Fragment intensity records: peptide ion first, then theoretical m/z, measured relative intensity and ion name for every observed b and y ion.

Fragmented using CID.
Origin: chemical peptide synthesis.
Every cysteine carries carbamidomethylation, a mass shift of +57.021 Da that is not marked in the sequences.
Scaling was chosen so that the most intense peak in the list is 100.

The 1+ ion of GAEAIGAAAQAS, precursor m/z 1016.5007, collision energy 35
442.2296   1 (b5); 570.2882   6 (b7); 575.2784   7 (y7); 641.3253   16 (b8);
688.3624   3 (y8); 712.3624   26 (b9); 759.3995   3 (y9); 840.4210   31 (b10);
888.4421   2 (y10); 911.4581   100 (b11)

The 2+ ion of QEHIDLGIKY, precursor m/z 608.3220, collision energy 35
182.0812   6 (y1); 258.1085   5 (b2); 297.1865   2 (y5(2+)); 310.1761   63 (y2);
312.1428   2 (b5(2+)); 395.1674   9 (b3); 397.1956   1 (b7(2+)); 423.2602   5 (y3);
480.2816   100 (y4); 508.2514   55 (b4); 517.7851   51 (b9(2+)); 544.2928   4 (y9(2+));
593.3657   100 (y5); 623.2784   22 (b5); 708.3926   52 (y6); 736.3624   10 (b6);
793.3839   8 (b7); 821.4767   25 (y7); 906.4680   95 (b8); 958.5356   37 (y8);
1034.5629   8 (b9)

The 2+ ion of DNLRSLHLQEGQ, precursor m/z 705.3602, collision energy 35
204.0979   1 (y2); 230.0771   2 (b2); 333.1405   7 (y3); 418.7223   12 (b7(2+));
461.1991   18 (y4); 475.2643   13 (b8(2+)); 499.2623   9 (b4); 534.2833   1 (y9(2+));
539.2936   56 (b9(2+)); 574.2831   25 (y5); 586.2944   8 (b5); 590.8253   7 (y10(2+));
603.8149   100 (b10(2+)); 632.3256   75 (b11(2+)); 647.8467   28 (y11(2+)); 699.3784   11 (b6);
711.3420   9 (y6); 824.4261   3 (y7); 836.4373   71 (b7); 911.4581   7 (y8);
949.5214   74 (b8); 1067.5592   4 (y9); 1077.5800   28 (b9); 1206.6226   3 (b10);
1263.6440   4 (b11)

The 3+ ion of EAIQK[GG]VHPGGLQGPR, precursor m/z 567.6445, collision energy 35
201.0870   6 (b2); 229.1295   2 (y4(2+)); 314.1711   3 (b3); 329.1932   2 (y3);
342.6930   3 (y7(2+)); 391.2194   85 (y8(2+)); 392.2216   3 (b6(2+)); 442.2296   3 (b4);
457.2518   73 (y4); 459.7488   56 (y9(2+)); 460.7511   4 (b7(2+)); 509.2831   100 (y10(2+));
627.3573   3 (y6); 630.3520   74 (y11(2+)); 684.3787   9 (y7); 686.8702   19 (b12(2+));
694.3813   95 (y12(2+)); 750.9233   22 (y13(2+)); 781.4315   32 (y8); 783.4359   4 (b6);
786.4419   4 (y14(2+)); 920.4948   5 (b7)